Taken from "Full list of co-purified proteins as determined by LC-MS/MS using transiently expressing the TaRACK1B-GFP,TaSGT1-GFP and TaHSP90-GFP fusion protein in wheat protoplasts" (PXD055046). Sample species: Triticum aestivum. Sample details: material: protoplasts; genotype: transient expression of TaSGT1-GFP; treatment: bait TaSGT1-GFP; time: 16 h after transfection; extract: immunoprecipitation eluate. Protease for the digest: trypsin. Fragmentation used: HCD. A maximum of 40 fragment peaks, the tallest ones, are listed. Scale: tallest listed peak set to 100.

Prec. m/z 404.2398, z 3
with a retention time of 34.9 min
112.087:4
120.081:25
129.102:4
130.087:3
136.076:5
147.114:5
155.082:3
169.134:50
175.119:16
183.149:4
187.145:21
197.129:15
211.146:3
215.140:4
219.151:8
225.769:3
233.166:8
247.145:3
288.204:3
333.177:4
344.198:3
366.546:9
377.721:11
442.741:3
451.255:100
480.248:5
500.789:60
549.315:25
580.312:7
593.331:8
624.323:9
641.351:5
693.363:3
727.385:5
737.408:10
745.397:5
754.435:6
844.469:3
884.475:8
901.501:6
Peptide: LPVFLD(-h2o)GGVRR
Estimated probability: 0.45
Alternative assignments: IPVFLD(-h2o)GGVRR (0.45); other (0.10)
The I/L forms fit the peaks equally well.
Precursor neutral mass: 1209.698 Da
Fragment assignments (best match): imm(R-NH3) at 112.087, imm(F) at 120.081, internal PV-CO at 169.134, y1 at 175.119, a2 at 183.149, internal PV at 197.129, b2 at 211.146, internal VF-CO at 219.151, internal VF at 247.145, internal PVF at 344.198, y10^3 at 366.546, y7^2 at 377.721, y8-NH3^2 at 442.741, y8^2 at 451.255, y9^2 at 500.789, y10^2 at 549.315, y6-NH3 at 624.323, y6 at 641.351, y7-NH3 at 737.408, y7 at 754.435, y8-NH3 at 884.475, y8 at 901.501